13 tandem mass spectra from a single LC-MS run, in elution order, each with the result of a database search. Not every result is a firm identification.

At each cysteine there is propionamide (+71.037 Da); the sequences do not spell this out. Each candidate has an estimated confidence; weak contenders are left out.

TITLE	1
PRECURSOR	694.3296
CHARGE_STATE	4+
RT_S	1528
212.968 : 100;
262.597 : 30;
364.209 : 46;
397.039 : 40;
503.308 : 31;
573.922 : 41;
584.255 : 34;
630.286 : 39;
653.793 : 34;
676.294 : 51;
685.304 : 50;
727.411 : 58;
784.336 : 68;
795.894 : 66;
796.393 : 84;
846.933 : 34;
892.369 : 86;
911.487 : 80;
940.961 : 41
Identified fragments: y6+ 727.411; y6++ 364.209; y8+ +PS 911.487; y15++ 795.894; b6+ 676.294; b8+ +SE 892.369; y15++ isotope 796.393
Potential peptides:
* SRDESTSETSTPSEHSAAPSPQVEVR picked at isotope +3 - 60%

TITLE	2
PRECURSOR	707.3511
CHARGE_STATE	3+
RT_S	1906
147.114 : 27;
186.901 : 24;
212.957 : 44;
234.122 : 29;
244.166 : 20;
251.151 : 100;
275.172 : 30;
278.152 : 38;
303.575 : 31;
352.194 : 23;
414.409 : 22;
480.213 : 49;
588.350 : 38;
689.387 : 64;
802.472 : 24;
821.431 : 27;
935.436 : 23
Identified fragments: y1+ +K 147.114; y6+ 588.350; y7+ +T 689.387; y8+ +L 802.472; b2+ +LH 251.151; b3+ +T 352.194; b8-H2O+ 821.431
Potential peptides:
* LHTTGDLTM[Oxidation]DTDLTAANGKK picked at isotope +1 - 90%
Chemical formula: C87H147N25O34S
Explained intensity: 50%
Protein match: Heat shock 70 kDa protein 12A (HSPA12A, A0AAA9RXG1)

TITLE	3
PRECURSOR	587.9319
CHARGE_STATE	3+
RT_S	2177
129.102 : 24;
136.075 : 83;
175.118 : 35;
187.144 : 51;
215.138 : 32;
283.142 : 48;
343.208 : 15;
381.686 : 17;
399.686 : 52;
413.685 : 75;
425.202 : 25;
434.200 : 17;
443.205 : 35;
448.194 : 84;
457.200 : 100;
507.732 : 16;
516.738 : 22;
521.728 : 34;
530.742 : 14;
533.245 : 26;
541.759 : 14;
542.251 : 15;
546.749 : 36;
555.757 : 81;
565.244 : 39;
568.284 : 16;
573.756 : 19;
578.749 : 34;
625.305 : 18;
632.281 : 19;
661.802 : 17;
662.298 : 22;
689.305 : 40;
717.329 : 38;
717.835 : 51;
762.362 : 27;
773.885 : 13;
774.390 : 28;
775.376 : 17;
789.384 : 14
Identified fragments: y1+ +R 175.118; y7+ 789.384; y11++ 661.802; y13+++ +FQ 533.245; y12-NH3++ 717.329; a2+ 283.142; Y immonium 136.075; y11++ isotope 662.298; y12-NH3++ isotope 717.835
Potential peptides:
* YFQFQEEGKEGENR picked at isotope +1 - 35%

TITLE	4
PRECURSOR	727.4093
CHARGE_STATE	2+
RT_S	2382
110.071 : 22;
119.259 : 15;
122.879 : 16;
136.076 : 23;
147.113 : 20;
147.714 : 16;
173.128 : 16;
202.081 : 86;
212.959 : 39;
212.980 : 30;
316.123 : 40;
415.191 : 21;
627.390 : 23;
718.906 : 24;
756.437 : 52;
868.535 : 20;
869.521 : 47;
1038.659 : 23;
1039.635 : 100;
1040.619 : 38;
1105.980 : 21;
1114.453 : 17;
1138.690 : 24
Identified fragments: y1+ +K 147.113; y5+ 627.390; y6+ +Q[Deamidated] 756.437; y7+ +I 869.521; y9+ +GL 1039.635; y10+ +V 1138.690; b2+ +NS 202.081; b3+ +N 316.123; b4+ +V 415.191; precursor-NH3++ 718.906
Potential peptides:
* NSNVGLIQ[Deamidated]LNRPK - 95%
Chemical formula: C62H108N20O20
Precursor mass error: -0.6 ppm
Explained intensity: 60%

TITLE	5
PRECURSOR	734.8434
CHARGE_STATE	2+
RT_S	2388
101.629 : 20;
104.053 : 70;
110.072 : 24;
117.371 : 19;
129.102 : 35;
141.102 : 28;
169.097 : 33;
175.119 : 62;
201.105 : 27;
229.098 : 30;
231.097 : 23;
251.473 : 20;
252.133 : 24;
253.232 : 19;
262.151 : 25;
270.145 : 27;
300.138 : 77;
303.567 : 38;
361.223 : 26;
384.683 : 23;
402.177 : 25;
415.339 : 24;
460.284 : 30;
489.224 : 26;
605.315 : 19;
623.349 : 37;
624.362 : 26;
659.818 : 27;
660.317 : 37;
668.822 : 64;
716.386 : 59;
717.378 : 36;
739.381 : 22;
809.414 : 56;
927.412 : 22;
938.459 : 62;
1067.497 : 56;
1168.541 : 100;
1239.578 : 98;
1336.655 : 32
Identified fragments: y1+ +R 175.119; y2+ +S 262.151; y3+ +V 361.223; y4+ +V 460.284; y5+ +Y 623.349; y7+ +AD 809.414; y8+ +E 938.459; y9+ +E 1067.497; y10+ +T 1168.541; y11+ +A 1239.578; y12+ +P 1336.655; y12++ 668.822; b2+ +MP 229.098; b3+ +A 300.138; y12-H2O++ 659.818; y12-NH3++ 660.317; a2+ 201.105; PA-CO internal 141.102; PA internal 169.097; TE internal 231.097; PAT-H2O internal 252.133; PAT internal 270.145; M immonium 104.053
Potential peptides:
* MPATEEADYVVSR picked at isotope +1 - 99%
Chemical formula: C62H98N16O23S
Explained intensity: 70%
Protein match: 5-phosphohydroxy-L-lysine phospho-lyase (PHYKPL, E1B8R9)

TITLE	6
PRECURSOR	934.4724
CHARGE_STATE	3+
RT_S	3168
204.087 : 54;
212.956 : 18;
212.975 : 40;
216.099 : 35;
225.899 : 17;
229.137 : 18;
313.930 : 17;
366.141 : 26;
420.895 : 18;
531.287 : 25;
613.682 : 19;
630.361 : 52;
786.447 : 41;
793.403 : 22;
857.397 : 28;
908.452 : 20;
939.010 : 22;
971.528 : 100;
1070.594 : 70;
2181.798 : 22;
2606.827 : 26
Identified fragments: y5+ 531.287; y6+ +V 630.361; y8+ +GV 786.447; y10+ +GQ 971.528; y11+ +V 1070.594; b2+ +QS 216.099; b16-NH3++ 857.397
Potential peptides:
* QSPESESSKLEDVSQVVGQGVVAGQQK picked at isotope +1 - 60%

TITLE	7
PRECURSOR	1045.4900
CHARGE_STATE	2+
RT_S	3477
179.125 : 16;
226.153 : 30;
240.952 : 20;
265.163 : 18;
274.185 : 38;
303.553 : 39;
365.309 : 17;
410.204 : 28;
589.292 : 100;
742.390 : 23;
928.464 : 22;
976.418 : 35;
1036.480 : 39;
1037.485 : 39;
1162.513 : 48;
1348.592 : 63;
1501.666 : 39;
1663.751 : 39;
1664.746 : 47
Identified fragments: y2+ +VR 274.185; y5+ +GEE 589.292; y9+ 976.418; y10+ +W 1162.513; y11+ +W 1348.592; y14+ +PAF 1663.751; b2+ +KP 226.153; b7+ 742.390; b8+ +W 928.464; b13+ 1501.666; b4-NH3+ 410.204; precursor-H2O++ 1036.480; y14+ isotope 1664.746
Potential peptides:
* KPSNPAFWWTNGN[Deamidated]GEEVR - 85%
Chemical formula: C94H132N26O29
Precursor mass error: +0.0 ppm
Explained intensity: 79%
Protein match: medium-chain acyl-CoA ligase (ACSM3, F1MES1)

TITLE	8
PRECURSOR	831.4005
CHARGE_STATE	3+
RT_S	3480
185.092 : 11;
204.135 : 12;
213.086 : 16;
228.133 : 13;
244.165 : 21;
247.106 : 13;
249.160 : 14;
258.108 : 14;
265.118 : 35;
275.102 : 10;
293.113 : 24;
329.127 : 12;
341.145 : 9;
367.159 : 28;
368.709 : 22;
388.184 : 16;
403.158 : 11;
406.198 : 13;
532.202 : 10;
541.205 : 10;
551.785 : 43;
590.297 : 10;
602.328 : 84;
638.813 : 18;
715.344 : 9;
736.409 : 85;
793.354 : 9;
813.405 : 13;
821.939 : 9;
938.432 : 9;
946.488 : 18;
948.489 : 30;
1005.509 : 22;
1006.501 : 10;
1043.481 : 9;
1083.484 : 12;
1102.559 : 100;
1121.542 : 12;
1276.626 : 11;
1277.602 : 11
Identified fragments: y8+ 736.409; y8++ 368.709; y10+ +PD 948.489; y11+ +G 1005.509; y12+ +P 1102.559; y12++ 551.785; y13++ +C 638.813; b2+ +EY 293.113; b3+ +L 406.198; b7+ 938.432; b2-H2O+ 275.102; b3-H2O+ 388.184; b8-H2O+ 1083.484; a2+ 265.118; PD-CO internal 185.092; PD internal 213.086; QE internal 258.108; CPG internal 329.127; PGPD internal 367.159
Potential peptides:
* EYLFQEQYLCPGPDPAAAHAAK picked at isotope +2 - 90%
Chemical formula: C113H164N28O34S
Explained intensity: 62%
Protein match: Selenocysteine-specific elongation factor (EEFSEC, A0AAA9TPD5)

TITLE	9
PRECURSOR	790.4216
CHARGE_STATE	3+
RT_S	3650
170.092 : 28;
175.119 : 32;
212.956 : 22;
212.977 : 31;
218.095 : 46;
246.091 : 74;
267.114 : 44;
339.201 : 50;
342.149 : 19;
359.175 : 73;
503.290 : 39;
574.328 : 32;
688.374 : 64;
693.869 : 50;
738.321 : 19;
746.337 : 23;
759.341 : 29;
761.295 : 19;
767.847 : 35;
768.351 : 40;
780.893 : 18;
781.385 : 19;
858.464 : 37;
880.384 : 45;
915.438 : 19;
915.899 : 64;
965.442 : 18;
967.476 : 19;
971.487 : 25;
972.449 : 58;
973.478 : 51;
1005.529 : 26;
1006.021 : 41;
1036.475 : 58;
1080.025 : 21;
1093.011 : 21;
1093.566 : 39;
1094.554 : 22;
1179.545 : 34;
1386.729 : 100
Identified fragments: y4+ 503.290; y9+ 1093.566; y12+ +PPV 1386.729; y12++ 693.869; y18++ 1005.529; b2+ +NM 246.091; b3+ +L 359.175; b3-NH3+ 342.149; a2+ 218.095; PLQ internal 339.201
Potential peptides:
* NMLPSTPLQPPVPNLHEDIQK picked at isotope +1 - 80%

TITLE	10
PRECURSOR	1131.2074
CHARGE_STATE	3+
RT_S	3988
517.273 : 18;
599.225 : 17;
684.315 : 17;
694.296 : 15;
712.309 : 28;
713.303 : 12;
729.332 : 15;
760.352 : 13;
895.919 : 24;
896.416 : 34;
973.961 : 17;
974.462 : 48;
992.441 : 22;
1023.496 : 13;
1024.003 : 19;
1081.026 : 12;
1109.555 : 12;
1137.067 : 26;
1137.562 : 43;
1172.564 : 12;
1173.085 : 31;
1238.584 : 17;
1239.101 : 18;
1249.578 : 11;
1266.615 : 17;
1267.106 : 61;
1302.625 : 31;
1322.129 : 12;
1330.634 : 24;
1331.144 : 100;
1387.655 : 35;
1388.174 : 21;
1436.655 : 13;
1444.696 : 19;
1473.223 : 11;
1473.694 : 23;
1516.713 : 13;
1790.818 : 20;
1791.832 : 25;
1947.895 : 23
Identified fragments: y4+ 517.273; y6+ +QD 760.352; y8+ +TM 992.441; y10+ +KE 1249.578; y16+ 1791.832; y16++ 896.416; y18+ +GV 1947.895; y18++ 974.462; y19++ +V 1024.003; y22++ +GGL 1137.562; y23++ +A 1173.085; y24++ +M 1238.584; y25++ +G 1267.106; y26++ +A 1302.625; y27++ +G 1331.144; y28++ +L 1387.655; y29++ +N 1444.696; y30++ +G 1473.223; y31++ +S 1516.713; b8+ 729.332; y27-H2O++ 1322.129; b7-NH3+ 599.225; b8-NH3+ 712.309
Potential peptides:
* GGWGSGNLGAGMAGGLVGVGGIQ[Deamidated]GEKETMQDLNDR picked at isotope +2 - 70%
* GGWGSGNLGAGMAGGLVGVGGIQGEKETMQDLNDR picked at isotope +3 - 15%
Protein match: KRT18 protein (KRT18, A6H7D3)

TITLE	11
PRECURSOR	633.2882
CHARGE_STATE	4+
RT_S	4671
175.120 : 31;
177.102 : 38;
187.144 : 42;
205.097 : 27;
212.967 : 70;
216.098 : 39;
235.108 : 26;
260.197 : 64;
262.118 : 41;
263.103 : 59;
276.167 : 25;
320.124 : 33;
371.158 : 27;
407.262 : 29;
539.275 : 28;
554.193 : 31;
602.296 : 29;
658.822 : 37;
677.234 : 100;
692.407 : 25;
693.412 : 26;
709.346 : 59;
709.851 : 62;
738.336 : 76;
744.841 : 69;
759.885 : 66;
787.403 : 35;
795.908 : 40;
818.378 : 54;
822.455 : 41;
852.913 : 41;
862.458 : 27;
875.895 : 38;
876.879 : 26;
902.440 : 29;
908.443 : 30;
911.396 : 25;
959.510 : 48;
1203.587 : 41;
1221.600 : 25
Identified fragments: y2+ +LK 260.197; y3+ +F 407.262; y7+ 822.455; y8+ +H 959.510; y10+ +DE 1203.587; y10++ 602.296; y13++ +TTL 759.885; y15++ +DA 852.913; b6+ 677.234; GFD internal 320.124
Potential peptides:
* CSDGWGFDATTLDEHGNMLFLK picked at isotope +2 - 90%
Chemical formula: C111H162N28O36S2
Explained intensity: 30%
Protein match: Hemopexin (HPX, Q3SZV7)

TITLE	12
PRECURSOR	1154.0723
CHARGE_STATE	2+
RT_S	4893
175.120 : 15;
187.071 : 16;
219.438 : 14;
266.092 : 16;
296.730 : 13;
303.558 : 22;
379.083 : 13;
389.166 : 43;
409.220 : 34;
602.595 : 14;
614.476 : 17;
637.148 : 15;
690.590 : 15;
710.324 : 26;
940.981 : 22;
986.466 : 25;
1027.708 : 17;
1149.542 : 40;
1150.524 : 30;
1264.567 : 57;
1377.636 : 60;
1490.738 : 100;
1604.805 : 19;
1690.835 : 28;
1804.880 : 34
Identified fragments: y1+ +R 175.120; y3+ +YA 409.220; y5+ +WD 710.324; y7+ +YL 986.466; y8+ +Y 1149.542; y9+ +D 1264.567; y10+ +L 1377.636; y11+ +L 1490.738; y13+ +SI 1690.835; y14+ +N 1804.880; b4+ 389.166; GE internal 187.071
Potential peptides:
* TTGEINSILLDYYLWDYAR picked at isotope +1 - 99%
Chemical formula: C107H156N24O33
Explained intensity: 68%
Protein match: Queuosine 5'-phosphate N-glycosylase/hydrolase (QNG1, Q1JP73)

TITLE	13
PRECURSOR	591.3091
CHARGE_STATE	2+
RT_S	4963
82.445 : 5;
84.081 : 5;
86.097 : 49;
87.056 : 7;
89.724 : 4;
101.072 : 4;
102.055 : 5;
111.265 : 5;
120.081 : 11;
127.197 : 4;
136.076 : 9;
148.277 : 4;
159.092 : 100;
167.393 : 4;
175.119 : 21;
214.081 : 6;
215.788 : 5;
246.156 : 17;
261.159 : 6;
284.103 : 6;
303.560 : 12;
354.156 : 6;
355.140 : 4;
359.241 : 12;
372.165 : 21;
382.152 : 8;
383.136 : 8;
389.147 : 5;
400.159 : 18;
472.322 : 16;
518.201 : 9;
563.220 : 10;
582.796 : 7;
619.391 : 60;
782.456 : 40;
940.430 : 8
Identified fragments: y1+ +R 175.119; y2+ +A 246.156; y3+ +L 359.241; y4+ +L 472.322; y5+ +F 619.391; y6+ +Y 782.456; b2+ +[Formyl]-AN 214.081; b3+ +W 400.159; b4+ +Y 563.220; b3-H2O+ 382.152; b3-NH3+ 383.136; a3+ 372.165; precursor-NH3++ 582.796; FL internal 261.159; L/I immonium 86.097; N immonium 87.056; F immonium 120.081; Y immonium 136.076; W immonium 159.092
Potential peptides:
* [Formyl]-ANWYFLLAR - 85%
Chemical formula: C58H80N14O13
Precursor mass error: +0.6 ppm
Explained intensity: 82%
Protein match: Medium-chain specific acyl-CoA dehydrogenase, mitochondrial (ACADM, Q3SZB4)

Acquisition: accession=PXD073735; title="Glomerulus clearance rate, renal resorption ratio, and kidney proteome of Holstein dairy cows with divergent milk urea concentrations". Organism(s): Bos taurus. Sample conditions: strain: German Holstein; material: kidney cortex and medulla; medium: total mixed ration, 15% crude protein. The digestion used trypsin. Instrument: Q Exactive HF.